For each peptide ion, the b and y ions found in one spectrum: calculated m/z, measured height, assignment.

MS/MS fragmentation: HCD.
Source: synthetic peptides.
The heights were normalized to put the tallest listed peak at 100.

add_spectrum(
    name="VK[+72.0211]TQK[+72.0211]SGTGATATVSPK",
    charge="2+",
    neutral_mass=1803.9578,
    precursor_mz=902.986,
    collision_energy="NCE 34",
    peaks=[(147.113, 12.0, "y1"), (244.166, 32.7, "y2"), (300.192, 75.3, "b2"), (331.198, 52.5, "y3"), (401.239, 30.2, "b3"), (430.266, 10.3, "y4"), (531.314, 11.3, "y5"), (602.351, 8.8, "y6"), (703.398, 17.1, "y7"), (729.414, 8.1, "b5"), (774.436, 6.8, "y8"), (831.457, 28.1, "y9"), (932.505, 15.3, "y10"), (989.526, 44.1, "y11"), (1076.558, 100.0, "y12"), (1276.674, 39.9, "y13"), (1404.733, 7.3, "y14"), (1505.781, 43.3, "y15")]
)

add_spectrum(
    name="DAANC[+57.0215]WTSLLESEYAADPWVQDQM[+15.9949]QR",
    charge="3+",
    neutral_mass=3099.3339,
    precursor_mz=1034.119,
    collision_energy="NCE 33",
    peaks=[(175.119, 61.1, "y1"), (187.071, 21.6, "b2"), (258.108, 24.4, "b3"), (578.271, 39.6, "y4"), (602.282, 40.9, "y9^2"), (693.298, 22.0, "y5"), (821.357, 51.7, "y6"), (920.425, 54.5, "y7"), (1106.505, 22.7, "y8"), (1203.557, 100.0, "y9"), (1318.584, 23.2, "y10")]
)

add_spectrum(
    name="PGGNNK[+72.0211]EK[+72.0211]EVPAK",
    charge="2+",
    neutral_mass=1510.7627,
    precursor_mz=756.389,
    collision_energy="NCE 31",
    peaks=[(147.113, 33.7, "y1"), (155.081, 6.4, "b2"), (212.103, 7.4, "b3"), (218.150, 17.7, "y2"), (315.203, 100.0, "y3"), (326.146, 5.7, "b4"), (414.271, 14.3, "y4"), (440.189, 8.4, "b5"), (543.314, 6.6, "y5"), (549.757, 6.1, "b9^2"), (593.819, 1.7, "y9^2"), (640.305, 7.3, "b6"), (647.817, 2.6, "b11^2"), (707.862, 7.6, "y12^2"), (743.430, 7.8, "y6"), (769.348, 6.4, "b7"), (872.472, 4.7, "y7"), (969.464, 4.7, "b8"), (1072.589, 4.8, "y8"), (1098.506, 15.3, "b9"), (1186.631, 2.7, "y9"), (1197.575, 15.7, "b10"), (1300.674, 1.5, "y10"), (1357.696, 0.5, "y11"), (1414.717, 4.0, "y12")]
)

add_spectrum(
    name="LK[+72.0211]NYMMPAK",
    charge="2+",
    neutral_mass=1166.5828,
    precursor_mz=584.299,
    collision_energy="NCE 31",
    peaks=[(147.113, 100.0, "y1"), (218.150, 14.4, "y2"), (314.207, 38.1, "b2"), (315.203, 79.0, "y3"), (428.250, 17.0, "b3"), (446.243, 16.7, "y4"), (511.246, 3.1, "b8^2"), (527.757, 2.0, "y8^2"), (577.284, 12.7, "y5"), (591.314, 0.6, "b4"), (722.354, 7.5, "b5"), (740.347, 21.0, "y6"), (853.395, 5.3, "b6"), (854.390, 48.1, "y7"), (950.447, 1.8, "b7"), (1021.485, 1.4, "b8"), (1054.506, 35.6, "y8")]
)

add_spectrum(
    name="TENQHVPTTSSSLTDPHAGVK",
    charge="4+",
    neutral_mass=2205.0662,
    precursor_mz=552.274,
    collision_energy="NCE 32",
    peaks=[(147.113, 72.4, "y1"), (152.105, 0.8, "y3^2"), (231.098, 38.4, "b2"), (246.181, 15.0, "y2"), (256.153, 7.0, "y5^2"), (303.203, 13.9, "y3"), (304.679, 94.4, "y6^2"), (305.633, 9.0, "b5^2"), (345.140, 1.2, "b3"), (355.167, 1.8, "b6^2"), (374.240, 15.3, "y4"), (412.717, 11.8, "y8^2"), (454.217, 6.8, "b8^2"), (499.923, 15.0, "y15^3"), (511.299, 14.4, "y5"), (512.775, 5.0, "y10^2"), (556.291, 7.6, "y11^2"), (599.807, 5.6, "y12^2"), (608.352, 100.0, "y6"), (610.258, 42.8, "b5"), (621.318, 7.8, "y18^3"), (635.289, 3.8, "b12^2"), (635.298, 3.8, "b18^3"), (659.333, 7.2, "y19^3"), (700.854, 6.2, "y14^2"), (709.326, 44.7, "b6"), (723.378, 28.1, "y7"), (742.355, 4.3, "b14^2"), (749.381, 8.8, "y15^2"), (806.379, 4.0, "b7"), (824.426, 41.3, "y8"), (907.427, 5.5, "b8"), (937.510, 14.3, "y9"), (1024.542, 8.7, "y10"), (1095.506, 1.1, "b10"), (1111.574, 5.3, "y11"), (1198.606, 4.9, "y12"), (1299.654, 4.0, "y13"), (1400.702, 1.8, "y14")]
)

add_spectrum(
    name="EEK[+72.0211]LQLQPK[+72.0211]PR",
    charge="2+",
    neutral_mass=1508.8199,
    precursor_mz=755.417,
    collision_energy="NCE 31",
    peaks=[(175.119, 8.9, "y1"), (259.092, 3.5, "b2"), (272.172, 25.3, "y2"), (349.203, 0.2, "y5^2"), (407.221, 0.6, "b6^2"), (459.209, 32.1, "b3"), (469.775, 0.2, "y7^2"), (471.251, 1.3, "b7^2"), (472.288, 2.5, "y3"), (569.341, 100.0, "y4"), (572.293, 8.2, "b4"), (619.835, 0.2, "b9^2"), (626.375, 1.1, "y9^2"), (697.399, 43.0, "y5"), (700.351, 3.4, "b5"), (810.483, 46.1, "y6"), (813.435, 3.2, "b6"), (938.542, 56.8, "y7"), (941.494, 1.2, "b7"), (1051.626, 41.1, "y8"), (1238.663, 0.1, "b9"), (1251.742, 4.0, "y9")]
)

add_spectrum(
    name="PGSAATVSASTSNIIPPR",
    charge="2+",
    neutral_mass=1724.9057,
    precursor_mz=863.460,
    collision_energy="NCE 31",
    peaks=[(155.081, 16.4, "b2"), (175.119, 53.6, "y1"), (242.114, 23.6, "b3"), (272.172, 10.6, "y2"), (313.151, 43.0, "b4"), (369.224, 100.0, "y3"), (384.188, 23.4, "b5"), (482.309, 6.4, "y4"), (485.235, 20.3, "b6"), (671.336, 10.4, "b8"), (709.436, 1.7, "y6"), (742.373, 2.5, "b9"), (796.468, 3.5, "y7"), (829.405, 0.9, "b10"), (897.515, 7.3, "y8"), (984.547, 22.1, "y9"), (1017.485, 1.9, "b12"), (1055.584, 18.7, "y10"), (1131.528, 3.7, "b13"), (1142.616, 87.0, "y11"), (1241.685, 30.7, "y12"), (1244.612, 3.9, "b14"), (1342.733, 27.6, "y13"), (1357.696, 5.5, "b15"), (1413.770, 15.5, "y14"), (1484.807, 6.9, "y15"), (1628.860, 1.0, "y17")]
)

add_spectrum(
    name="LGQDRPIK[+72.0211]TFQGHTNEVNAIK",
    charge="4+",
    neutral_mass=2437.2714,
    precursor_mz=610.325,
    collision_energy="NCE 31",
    peaks=[(147.113, 100.0, "y1"), (171.113, 57.6, "b2"), (260.197, 20.8, "y2"), (285.653, 1.8, "b5^2"), (299.171, 8.0, "b3"), (331.234, 9.6, "y3"), (334.180, 7.6, "b6^2"), (361.205, 8.9, "b9^3"), (414.198, 2.8, "b4"), (445.277, 11.0, "y4"), (486.916, 1.3, "y13^3"), (490.780, 13.8, "b8^2"), (513.272, 9.8, "y9^2"), (541.783, 9.3, "y10^2"), (544.345, 6.7, "y5"), (570.299, 5.6, "b5"), (589.304, 13.3, "b15^3"), (605.812, 32.3, "y11^2"), (667.352, 7.3, "b6"), (673.388, 2.9, "y6"), (675.701, 9.6, "y17^3"), (679.347, 24.3, "y12^2"), (703.355, 16.3, "b18^3"), (714.043, 21.4, "y18^3"), (729.870, 13.2, "y13^2"), (756.729, 31.9, "y19^3"), (764.729, 7.9, "b20^3"), (775.736, 98.8, "y20^3"), (780.436, 8.8, "b7"), (787.431, 11.1, "y7"), (829.928, 9.7, "y14^2"), (886.471, 3.0, "y15^2"), (888.479, 14.0, "y8"), (934.997, 1.2, "y16^2"), (947.974, 4.0, "b16^2"), (980.552, 1.4, "b8"), (1025.537, 11.7, "y9"), (1054.530, 5.2, "b18^2"), (1081.600, 0.6, "b9"), (1082.559, 14.5, "y10"), (1090.048, 10.9, "b19^2"), (1210.617, 5.4, "y11"), (1356.727, 0.3, "b11")]
)